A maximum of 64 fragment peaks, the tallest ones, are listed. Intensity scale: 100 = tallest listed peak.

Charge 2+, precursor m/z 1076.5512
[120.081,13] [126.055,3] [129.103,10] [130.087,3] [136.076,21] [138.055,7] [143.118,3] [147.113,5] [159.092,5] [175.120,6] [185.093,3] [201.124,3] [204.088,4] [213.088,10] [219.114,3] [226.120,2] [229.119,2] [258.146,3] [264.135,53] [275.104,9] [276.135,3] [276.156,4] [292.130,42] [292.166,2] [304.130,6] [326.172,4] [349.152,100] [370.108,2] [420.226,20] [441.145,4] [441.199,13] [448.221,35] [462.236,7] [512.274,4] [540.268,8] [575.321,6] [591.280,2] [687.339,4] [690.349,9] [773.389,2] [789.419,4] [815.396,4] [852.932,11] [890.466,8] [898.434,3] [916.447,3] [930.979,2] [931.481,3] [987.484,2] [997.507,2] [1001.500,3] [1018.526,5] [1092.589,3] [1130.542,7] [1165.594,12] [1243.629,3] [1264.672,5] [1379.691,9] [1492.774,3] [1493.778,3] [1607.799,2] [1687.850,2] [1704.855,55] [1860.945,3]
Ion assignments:
- 147.113: y1+ +K
- 276.156: y2+ +E
- 462.236: y3+ +W
- 575.321: y4+ +L
- 690.349: y5+ +D
- 789.419: y6+ +V
- 890.466: y7+ +T
- 1018.526: y8+ +Q
- 1165.594: y9+ +F
- 1264.672: y10+ +V
- 1379.691: y11+ +D
- 1492.774: y12+ +I
- 1607.799: y13+ +D
- 1704.855: y14+ +P
- 852.932: y14++
- 1860.945: y16+ +GV
- 930.979: y16++
- 292.130: b2+ +(cam)-AY
- 349.152: b3+ +G
- 448.221: b4+ +V
- 773.389: b7+ +PDI
- 987.484: b9+ +DV
- 129.103: y1-H2O+
- 130.087: y1-NH3+
- 258.146: y2-H2O+
- 1001.500: y8-NH3+
- 264.135: a2+
- 420.226: a4+
- 185.093: internal PD-CO
- 201.124: internal TV
- 213.088: internal PD
- 229.119: internal DI
- 276.135: internal FQ
- 326.172: internal PDI
- 441.199: internal PDID
- 540.268: internal PDIDV
- 687.339: internal PDIDVF
- 120.081: Imm-F
- 136.076: Imm-Y
- 159.092: Imm-W
- 931.481: y16++ isotope
- 1493.778: y12+ isotope
Potential peptides:
* (cam)-AYGVPDIDVFQTVDLWEK	65%
Neutral mass: 2151.088 Da

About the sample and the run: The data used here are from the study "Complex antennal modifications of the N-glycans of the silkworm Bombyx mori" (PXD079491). The sample material stems from Bombyx mori. The study characterises the N-glycome and N-glycoproteome of the silkworm Bombyx mori larvae and pupae, including virus-susceptible and virus-resistant strains, and finds glucuronylated and phosphorylcholine-modified glycans. The deposited run is a HILIC-enriched tryptic glycopeptide sample used to identify which proteins carry these glycans. Silkworm proteins, HILIC-enriched and trypsin-digested in solution (or gel bands in-gel digested), run on an Ultimate 3000 nano-HPLC with PepMap precolumn and a Q Exactive HF by LC-MS/MS. The sample: extract: HILIC glycopeptide enrichment, trypsin in-solution digest. Protein cleavage by trypsin. For these measurements the instrument was Q Exactive HF and fragmentation was done by HCD.